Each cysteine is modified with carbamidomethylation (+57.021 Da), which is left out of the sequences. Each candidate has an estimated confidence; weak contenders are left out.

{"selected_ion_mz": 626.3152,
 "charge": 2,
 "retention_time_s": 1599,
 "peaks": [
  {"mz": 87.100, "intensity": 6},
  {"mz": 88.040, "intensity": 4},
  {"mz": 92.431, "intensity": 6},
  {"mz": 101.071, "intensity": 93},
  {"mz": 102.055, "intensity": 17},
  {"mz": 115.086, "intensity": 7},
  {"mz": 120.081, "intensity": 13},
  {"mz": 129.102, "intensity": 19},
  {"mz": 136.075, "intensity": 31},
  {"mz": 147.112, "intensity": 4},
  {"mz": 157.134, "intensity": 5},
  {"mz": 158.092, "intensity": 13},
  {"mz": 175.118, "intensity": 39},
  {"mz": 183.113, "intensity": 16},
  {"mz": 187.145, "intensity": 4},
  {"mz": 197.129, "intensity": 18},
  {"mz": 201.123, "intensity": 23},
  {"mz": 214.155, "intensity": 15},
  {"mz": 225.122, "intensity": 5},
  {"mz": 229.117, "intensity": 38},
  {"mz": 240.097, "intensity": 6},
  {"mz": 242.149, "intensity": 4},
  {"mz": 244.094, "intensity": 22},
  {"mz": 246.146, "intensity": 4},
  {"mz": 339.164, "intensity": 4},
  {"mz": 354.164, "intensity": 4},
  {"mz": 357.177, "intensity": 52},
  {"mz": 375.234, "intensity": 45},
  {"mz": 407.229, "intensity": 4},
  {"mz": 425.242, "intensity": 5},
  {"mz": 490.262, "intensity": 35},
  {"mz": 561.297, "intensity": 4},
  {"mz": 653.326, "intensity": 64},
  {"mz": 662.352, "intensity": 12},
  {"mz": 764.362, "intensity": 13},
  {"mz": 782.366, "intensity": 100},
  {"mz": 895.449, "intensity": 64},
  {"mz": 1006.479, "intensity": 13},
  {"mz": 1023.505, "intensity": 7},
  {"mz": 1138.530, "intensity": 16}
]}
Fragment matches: 175.118 y1 +R | 375.234 y3 +SL | 490.262 y4 +D | 653.326 y5 +Y | 782.366 y6 +E | 895.449 y7 +L | 1023.505 y8 +Q | 1138.530 y9 +D | 229.117 b2 +LD | 357.177 b3 +Q | 158.092 y1-17 | 764.362 y6-18 | 1006.479 y8-17 | 339.164 b3-18 | 201.123 a2 | 214.155 int(QL-28) | 242.149 int(QL) | 244.094 int(DQ) | 88.040 D immonium | 101.071 Q immonium | 102.055 E immonium | 136.075 Y immonium
Leading candidate: LDQLEYDSLR
Certainty: very strong
PTMs: none; Chemical formula: C54H86N14O20; Monoisotopic mass: 1250.6143 Da; Precursor mass error: +1.3 ppm; Share of listed intensity explained: 83%; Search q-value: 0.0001; Observed mass: 1250.616 Da; Order not fixed by the main ion series: S8-L9

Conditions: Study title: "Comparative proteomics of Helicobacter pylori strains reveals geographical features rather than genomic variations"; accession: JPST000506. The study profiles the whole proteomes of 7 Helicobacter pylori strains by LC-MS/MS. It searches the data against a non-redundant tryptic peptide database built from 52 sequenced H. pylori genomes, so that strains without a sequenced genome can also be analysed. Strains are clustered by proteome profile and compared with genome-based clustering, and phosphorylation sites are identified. Sample details: organism: Helicobacter pylori. The enzyme used for digestion was trypsin.